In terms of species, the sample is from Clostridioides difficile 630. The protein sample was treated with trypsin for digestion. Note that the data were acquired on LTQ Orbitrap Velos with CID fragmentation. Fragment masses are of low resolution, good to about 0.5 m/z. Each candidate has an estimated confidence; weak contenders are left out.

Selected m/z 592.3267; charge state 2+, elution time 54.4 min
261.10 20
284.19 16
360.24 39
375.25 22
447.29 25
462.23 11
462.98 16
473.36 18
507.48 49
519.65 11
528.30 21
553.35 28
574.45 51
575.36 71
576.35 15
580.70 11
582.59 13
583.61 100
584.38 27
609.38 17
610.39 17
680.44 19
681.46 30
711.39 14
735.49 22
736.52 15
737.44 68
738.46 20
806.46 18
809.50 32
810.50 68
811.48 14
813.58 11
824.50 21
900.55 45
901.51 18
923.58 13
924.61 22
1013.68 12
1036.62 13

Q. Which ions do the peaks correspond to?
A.
360.24: y3 +GQR
473.36: y4 +I
574.45: y5 +T
737.44: y6 +Y
900.55: y7 +Y
1013.68: y8 +L
507.48: y8++
284.19: b3 +GIL
447.29: b4 +Y
610.39: b5 +Y
711.39: b6 +T
824.50: b7 +I
806.46: b7-H2O
583.61: p-H2O++
738.46: y6 13C
901.51: y7 13C

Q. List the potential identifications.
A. GILYYTIGQR
Assignment confidence: 0.99